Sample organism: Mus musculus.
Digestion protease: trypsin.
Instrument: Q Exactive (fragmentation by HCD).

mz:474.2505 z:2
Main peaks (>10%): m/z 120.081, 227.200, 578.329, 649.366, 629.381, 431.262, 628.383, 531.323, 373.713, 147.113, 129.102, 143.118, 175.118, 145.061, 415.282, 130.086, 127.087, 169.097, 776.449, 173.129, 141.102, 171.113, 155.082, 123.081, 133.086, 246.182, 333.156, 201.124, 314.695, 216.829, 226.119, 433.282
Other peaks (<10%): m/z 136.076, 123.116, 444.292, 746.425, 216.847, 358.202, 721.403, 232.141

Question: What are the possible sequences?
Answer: SGGPAFGQVK (confidence 0.99)

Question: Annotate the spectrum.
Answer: 147.113 (y1), 246.182 (y2), 431.262 (y4), 578.329 (y5), 649.366 (y6), 746.425 (y7), 373.713 (y7++), 145.061 (b2), 129.102 (y1-H2O), 130.086 (y1-NH3), 127.087 (internal GP-CO), 141.102 (internal PA-CO), 155.082 (internal GP), 169.097 (internal PA), 226.119 (internal GPA), 333.156 (internal FGQ), 120.081 (immonium F)

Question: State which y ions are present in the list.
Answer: y1, y2, y4, y5, y6 and y7.

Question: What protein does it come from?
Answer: Svs2 protein (Semg1, Q3B802), residues 155 to 164; number of other genes with the same peptide: 1.

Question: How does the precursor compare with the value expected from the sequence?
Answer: The calculated m/z comes out at 474.2509, for an error of -0.8 ppm.

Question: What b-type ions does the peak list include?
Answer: b2.